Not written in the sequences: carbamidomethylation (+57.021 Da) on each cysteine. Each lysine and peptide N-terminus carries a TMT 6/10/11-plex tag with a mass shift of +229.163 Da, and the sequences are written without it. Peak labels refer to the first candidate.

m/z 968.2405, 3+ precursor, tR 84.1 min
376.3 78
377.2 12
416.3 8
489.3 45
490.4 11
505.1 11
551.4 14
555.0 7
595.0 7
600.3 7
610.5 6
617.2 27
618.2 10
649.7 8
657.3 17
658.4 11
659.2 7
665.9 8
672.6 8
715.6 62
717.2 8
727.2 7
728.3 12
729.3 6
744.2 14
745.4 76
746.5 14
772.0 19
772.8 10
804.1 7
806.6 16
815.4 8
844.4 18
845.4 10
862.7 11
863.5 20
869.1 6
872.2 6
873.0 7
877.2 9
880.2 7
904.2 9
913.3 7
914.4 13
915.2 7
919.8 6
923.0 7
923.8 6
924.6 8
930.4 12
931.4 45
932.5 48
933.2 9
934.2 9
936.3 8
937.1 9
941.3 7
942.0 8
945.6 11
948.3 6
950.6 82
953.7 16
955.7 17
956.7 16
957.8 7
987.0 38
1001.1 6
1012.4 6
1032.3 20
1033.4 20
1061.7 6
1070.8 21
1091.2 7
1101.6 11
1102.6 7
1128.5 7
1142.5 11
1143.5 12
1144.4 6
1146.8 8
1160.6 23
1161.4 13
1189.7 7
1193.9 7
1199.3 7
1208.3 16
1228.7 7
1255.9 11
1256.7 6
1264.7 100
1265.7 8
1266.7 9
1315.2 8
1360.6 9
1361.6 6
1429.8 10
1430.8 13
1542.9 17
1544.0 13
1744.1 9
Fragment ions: 376.3 = y1+, 489.3 = y2+, 617.2 = y3+, 745.4 = y4+, 844.4 = y5+, 931.4 = y6+, 1032.3 = y7+, 1160.6 = y8+, 1360.6 = y10+, 416.3 = b2+, 657.3 = b4+, 744.2 = b5+, 1101.6 = b8+, 551.4 = b8++, 1429.8 = b11+, 715.6 = b11++, 1542.9 = b12+, 772.0 = b12++, 815.4 = b13++, 872.2 = b14++, 987.0 = b16++, 600.3 = y3-NH3+, 914.4 = y6-NH3+, 1142.5 = y8-H2O+, 806.6 = b13-H2O++, 728.3 = y4-NH3+ or y11-H2O++, 1143.5 = b19++ or y8-NH3+, 377.2 = y1+ isotope, 490.4 = y2+ isotope, 618.2 = y3+ isotope, 746.5 = y4+ isotope, 845.4 = y5+ isotope, 1102.6 = b8+ isotope, 1161.4 = y8+ isotope, 1361.6 = y10+ isotope, 1544.0 = b12+ isotope
Likeliest peptide: SVLQSPLFSQILSLQTSVQQLK
Assignment confidence: 99%
Mass error: +1.8 ppm
Intensity explained: 48%
Protein's organism: Homo sapiens
Order not fixed by the main ion series: S1-V2, L3-Q4, P6-F8, S9-I11

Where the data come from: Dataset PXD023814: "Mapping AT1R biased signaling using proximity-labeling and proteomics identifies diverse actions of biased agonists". Taxonomy: Homo sapiens. Experimental condition: material: cells (streptavidin-enriched proximity-labeled proteins); genotype: doxycycline-inducible AT1R-APEX overexpression; extract: biotin-streptavidin enrichment; method: TMT multiplexed labeling, Orbitrap. Protein cleavage by trypsin. Fragmentation type: CID. The fragment scans are low resolution (about ±0.5 m/z).